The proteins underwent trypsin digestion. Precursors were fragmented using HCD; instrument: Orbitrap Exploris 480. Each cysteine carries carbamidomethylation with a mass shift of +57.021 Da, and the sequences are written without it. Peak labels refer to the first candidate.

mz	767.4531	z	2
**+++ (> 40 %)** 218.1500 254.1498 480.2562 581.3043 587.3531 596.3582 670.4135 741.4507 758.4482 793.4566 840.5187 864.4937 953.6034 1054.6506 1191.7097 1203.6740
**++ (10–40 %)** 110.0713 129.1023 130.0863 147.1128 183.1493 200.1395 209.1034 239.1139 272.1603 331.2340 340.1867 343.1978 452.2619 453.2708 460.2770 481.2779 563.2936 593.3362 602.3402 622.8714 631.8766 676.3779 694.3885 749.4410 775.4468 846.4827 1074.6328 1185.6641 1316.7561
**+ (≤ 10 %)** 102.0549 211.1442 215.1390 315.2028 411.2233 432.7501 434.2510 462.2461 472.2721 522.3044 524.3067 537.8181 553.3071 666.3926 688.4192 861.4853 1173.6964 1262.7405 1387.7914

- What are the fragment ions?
  102.0549 = imm(E); 110.0713 = imm(H); 129.1023 = y1-H2O; 130.0863 = y1-NH3; 147.1128 = y1; 183.1493 = int(PI-CO); 200.1395 = y2-H2O; 209.1034 = int(AH); 211.1442 = int(PI); 215.1390 = int(TL); 218.1500 = y2; 239.1139 = int(HT); 254.1498 = b3-H2O; 272.1603 = b3; 315.2028 = a4; 331.2340 = y3; 340.1867 = int(PIE); 343.1978 = b4; 411.2233 = int(APIE); 432.7501 = b9++; 452.2619 = a5; 453.2708 = int(PIEI); 460.2770 = y4; 462.2461 = b5-H2O; 472.2721 = b10-H2O++; 480.2562 = b5; 481.2779 = b10++; 524.3067 = int(PIEIA); 537.8181 = b11++; 553.3071 = a6; 563.2936 = b6-H2O; 581.3043 = b6; 587.3531 = y11-H2O++; 593.3362 = b12-H2O++; 596.3582 = y11++; 602.3402 = b12++; 622.8714 = y12-H2O++; 631.8766 = y12++; 666.3926 = a7; 670.4135 = y6; 676.3779 = b7-H2O; 688.4192 = y13++; 694.3885 = b7; 741.4507 = y7; 758.4482 = precursor-H2O++; 775.4468 = b8-H2O; 793.4566 = b8; 840.5187 = y8; 846.4827 = b9-H2O; 864.4937 = b9; 953.6034 = y9; 1054.6506 = y10; 1074.6328 = b11; 1173.6964 = y11-H2O; 1185.6641 = b12-H2O; 1191.7097 = y11; 1203.6740 = b12; 1262.7405 = y12; 1316.7561 = b13; 1387.7914 = b14

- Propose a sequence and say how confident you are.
  GTLAHTIVAPIEIAK (0.99)

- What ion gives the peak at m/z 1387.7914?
  m/z 1387.7914 is identified as b14, representing the first 14 residues (GTLAHTIVAPIEIA), charge 1+.

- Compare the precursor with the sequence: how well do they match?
  The deviation from the calculated m/z of 767.4536 is -0.6 ppm.

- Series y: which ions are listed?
  y1, y2, y3, y4, y6, y7, y8, y9, y10, y11, y12 and y13.

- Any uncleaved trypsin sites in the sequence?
  Count: 0.